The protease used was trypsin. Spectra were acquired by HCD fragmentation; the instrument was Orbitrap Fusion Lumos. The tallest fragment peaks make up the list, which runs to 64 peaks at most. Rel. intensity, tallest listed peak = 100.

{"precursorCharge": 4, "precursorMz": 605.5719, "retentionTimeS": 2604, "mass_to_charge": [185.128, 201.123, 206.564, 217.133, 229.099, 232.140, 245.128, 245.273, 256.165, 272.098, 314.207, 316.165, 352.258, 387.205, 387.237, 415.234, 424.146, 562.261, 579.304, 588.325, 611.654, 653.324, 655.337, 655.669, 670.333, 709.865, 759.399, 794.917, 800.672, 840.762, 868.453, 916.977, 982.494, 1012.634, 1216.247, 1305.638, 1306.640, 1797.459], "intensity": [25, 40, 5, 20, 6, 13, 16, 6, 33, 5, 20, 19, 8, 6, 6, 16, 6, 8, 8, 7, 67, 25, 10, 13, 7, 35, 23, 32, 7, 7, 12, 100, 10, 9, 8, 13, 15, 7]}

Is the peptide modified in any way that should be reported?
No, none.

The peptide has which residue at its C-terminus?
Residue: arginine (R).

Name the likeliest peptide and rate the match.
1. SLIAAMPFAVIGSEKDVKTNDGR (confidence 99%)

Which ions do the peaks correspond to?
{"int. IA": 185.128, "b(2)": 201.123, "int. PF-28": 217.133, "int. MP": 229.099, "y(2)": 232.140, "int. PF": 245.128, "int. IAA": 256.165, "b(3)": 314.207, "int. PFA": 316.165, "int. IAAM": 387.205, "int. PFAV": 415.234, "y(5)": 562.261, "y(16)^3": 579.304, "y(17)^3": 611.654, "y(12)^2": 653.324, "y(18)^3": 655.337, "y(18)^3 iso1": 655.669, "y(13)^2": 709.865, "y(14)^2": 759.399, "y(15)^2": 794.917, "y(16)^2": 868.453, "y(17)^2": 916.977, "y(18)^2": 982.494, "y(12)": 1305.638, "y(12) iso1": 1306.640}